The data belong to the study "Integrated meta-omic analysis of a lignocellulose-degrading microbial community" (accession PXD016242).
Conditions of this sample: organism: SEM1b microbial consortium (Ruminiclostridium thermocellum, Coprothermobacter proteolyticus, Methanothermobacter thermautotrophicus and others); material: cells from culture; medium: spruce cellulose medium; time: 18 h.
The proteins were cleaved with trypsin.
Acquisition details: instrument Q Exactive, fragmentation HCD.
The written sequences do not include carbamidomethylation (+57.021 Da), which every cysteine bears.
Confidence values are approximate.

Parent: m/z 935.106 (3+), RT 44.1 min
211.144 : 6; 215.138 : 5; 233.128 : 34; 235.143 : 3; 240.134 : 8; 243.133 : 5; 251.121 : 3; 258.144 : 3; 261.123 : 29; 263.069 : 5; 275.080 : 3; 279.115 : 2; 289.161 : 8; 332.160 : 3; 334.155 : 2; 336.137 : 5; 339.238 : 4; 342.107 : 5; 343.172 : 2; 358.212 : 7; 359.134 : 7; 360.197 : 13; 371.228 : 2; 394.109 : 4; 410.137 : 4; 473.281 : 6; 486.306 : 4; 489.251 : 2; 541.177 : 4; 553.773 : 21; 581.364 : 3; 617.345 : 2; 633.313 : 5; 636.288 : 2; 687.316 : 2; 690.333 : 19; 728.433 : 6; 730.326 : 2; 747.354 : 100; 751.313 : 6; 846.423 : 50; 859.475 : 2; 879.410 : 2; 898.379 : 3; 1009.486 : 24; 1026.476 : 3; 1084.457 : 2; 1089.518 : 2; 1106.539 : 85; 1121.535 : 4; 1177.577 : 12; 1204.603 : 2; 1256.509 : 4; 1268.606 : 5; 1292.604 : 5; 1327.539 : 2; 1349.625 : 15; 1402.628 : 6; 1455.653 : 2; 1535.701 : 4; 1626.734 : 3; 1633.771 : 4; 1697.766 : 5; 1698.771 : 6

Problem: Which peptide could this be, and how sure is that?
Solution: LEKPLFMM(ox)DFWGDAPYVGGCIAGGR, probability 95% or LEKPLFM(ox)MDFWGDAPYVGGCIAGGR, probability 5%

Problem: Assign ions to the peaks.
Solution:
int PL: 211.144
a_2: 215.138
int PY-28: 233.128
int EK-18: 240.134
b_2: 243.133
int FM-28: 251.121
int EK: 258.144
int PY: 261.123
int M(ox)D: 263.069
int GGC: 275.080
int FM: 279.115
y_3: 289.161
int APY: 332.160
int FW: 334.155
int KPL: 339.238
y_4-17: 343.172
int PLF: 358.212
int WGD: 359.134
y_4: 360.197
b_3: 371.228
int MM(ox)D: 394.109
int M(ox)DF: 410.137
y_5: 473.281
int KPLF: 486.306
int PLFM: 489.251
int FMM(ox)D: 541.177
y_11^2: 553.773
b_5: 581.364
y_6: 633.313
int PLFMM(ox): 636.288
y_7: 690.333
b_6: 728.433
y_8-17: 730.326
y_8: 747.354
int PLFMM(ox)D: 751.313
y_9: 846.423
b_7: 859.475
y_10: 1009.486
y_11-17: 1089.518
y_11: 1106.539
b_9: 1121.535
y_12: 1177.577
b_10-64: 1204.603
b_10: 1268.606
y_13: 1292.604
y_14: 1349.625
y_15: 1535.701
b_13: 1626.734
b_14-64: 1633.771
b_14: 1697.766
b_14 M+1: 1698.771

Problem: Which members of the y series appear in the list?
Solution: y3, y4, y5, y6, y7, y8, y9, y10, y11, y12, y13, y14 and y15.

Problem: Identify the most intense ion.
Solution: The m/z 747.354 peak is y_8, meaning the last 8 residues (GGCIAGGR), charge 1+.

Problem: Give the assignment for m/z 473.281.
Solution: Ion y_5 is the peak at m/z 473.281: the last 5 residues (IAGGR), charge 1+.